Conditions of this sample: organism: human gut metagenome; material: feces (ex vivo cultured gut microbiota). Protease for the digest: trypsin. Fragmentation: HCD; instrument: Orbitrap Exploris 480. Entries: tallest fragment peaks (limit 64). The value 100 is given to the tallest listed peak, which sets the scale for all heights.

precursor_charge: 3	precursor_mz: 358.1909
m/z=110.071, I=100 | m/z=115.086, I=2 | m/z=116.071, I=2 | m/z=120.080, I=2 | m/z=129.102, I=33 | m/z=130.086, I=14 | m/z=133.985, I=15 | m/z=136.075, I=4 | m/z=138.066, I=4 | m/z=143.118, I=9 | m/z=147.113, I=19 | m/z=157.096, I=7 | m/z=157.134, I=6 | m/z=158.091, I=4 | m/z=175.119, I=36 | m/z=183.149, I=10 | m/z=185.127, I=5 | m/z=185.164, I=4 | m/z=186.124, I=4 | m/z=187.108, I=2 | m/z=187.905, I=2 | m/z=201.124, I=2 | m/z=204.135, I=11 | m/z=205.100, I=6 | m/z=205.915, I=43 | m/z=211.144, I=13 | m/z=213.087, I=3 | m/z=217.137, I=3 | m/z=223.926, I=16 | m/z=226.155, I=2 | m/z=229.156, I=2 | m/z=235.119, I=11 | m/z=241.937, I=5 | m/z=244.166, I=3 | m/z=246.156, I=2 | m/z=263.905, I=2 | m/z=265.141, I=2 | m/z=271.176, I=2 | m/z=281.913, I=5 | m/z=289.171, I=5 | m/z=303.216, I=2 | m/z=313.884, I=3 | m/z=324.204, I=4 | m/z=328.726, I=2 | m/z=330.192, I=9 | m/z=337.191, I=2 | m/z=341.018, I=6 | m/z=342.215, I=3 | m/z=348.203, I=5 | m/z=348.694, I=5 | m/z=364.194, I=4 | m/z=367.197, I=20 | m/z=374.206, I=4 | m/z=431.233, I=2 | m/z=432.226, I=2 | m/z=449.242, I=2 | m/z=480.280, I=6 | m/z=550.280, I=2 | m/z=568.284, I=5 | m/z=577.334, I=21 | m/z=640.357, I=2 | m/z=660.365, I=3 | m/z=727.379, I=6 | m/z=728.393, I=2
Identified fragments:
* 175.119 = y1 +R
* 303.216 = y2 +K
* 640.357 = y5 +EAH
* 727.379 = y6 +S
* 364.194 = y6(2+)
* 158.091 = y1-NH3
* 205.100 = a2
* 110.071 = Imm-H
Peptide matches:
1. TMISEAHKR [0.90]
Bond coverage: 4 of 8
Order not shown by the fragments: T1-I3, E5-H7